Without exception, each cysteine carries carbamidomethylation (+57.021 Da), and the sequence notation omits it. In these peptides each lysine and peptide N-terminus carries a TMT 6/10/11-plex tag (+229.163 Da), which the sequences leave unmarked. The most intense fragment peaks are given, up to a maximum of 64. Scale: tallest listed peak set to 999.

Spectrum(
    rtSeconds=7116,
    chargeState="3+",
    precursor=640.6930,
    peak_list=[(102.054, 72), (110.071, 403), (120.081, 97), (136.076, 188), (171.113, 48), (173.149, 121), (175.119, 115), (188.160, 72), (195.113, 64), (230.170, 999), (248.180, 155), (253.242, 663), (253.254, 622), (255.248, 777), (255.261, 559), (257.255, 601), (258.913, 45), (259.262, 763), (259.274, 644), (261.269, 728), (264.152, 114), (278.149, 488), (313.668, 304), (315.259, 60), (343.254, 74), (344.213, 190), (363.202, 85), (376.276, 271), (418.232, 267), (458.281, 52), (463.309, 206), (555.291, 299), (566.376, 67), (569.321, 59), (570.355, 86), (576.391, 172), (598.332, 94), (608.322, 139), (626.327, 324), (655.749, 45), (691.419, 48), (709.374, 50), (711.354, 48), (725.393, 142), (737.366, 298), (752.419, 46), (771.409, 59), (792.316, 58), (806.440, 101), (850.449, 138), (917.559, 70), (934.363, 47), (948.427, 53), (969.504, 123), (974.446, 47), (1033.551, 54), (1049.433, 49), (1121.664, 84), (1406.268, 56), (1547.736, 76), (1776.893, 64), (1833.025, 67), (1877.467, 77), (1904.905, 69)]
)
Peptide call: GMHAVIIYDDLSK (99%)
Modifications: only the fixed ones
Calculated mass: 1919.0592 Da
Error: -1.1 ppm
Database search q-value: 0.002
From protein: ATP synthase subunit alpha (MGAL_10B056553, A0A8B6CRC1)
Location: 302-314
Taxon: Mytilus galloprovincialis
Precursor neutral mass: 1919.057 Da
Annotation: 110.071 imm H, 136.076 imm Y, 230.170 tag ion, 278.149 b_3++, 313.668 b_4++, 363.202 b_5++, 376.276 y_1, 418.232 b_2, 463.309 y_2, 555.291 b_3, 576.391 y_3, 598.332 a_4, 608.322 b_4-H2O, 626.327 b_4, 691.419 y_4, 725.393 b_5, 806.440 y_5, 969.504 y_6

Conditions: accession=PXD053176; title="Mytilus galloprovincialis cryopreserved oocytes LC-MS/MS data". The origin of the sample is Mytilus galloprovincialis. Conditions of this sample: material: oocytes; multiplexed conditions: seawater control, DMSO 1.5 M, ethylene glycol 1.5 M, each cryoprotectant with flash freezing or monitored slow freezing; fraction: 5. Proteins were proteolysed with trypsin. Mass spectrometer: LTQ Orbitrap Elite.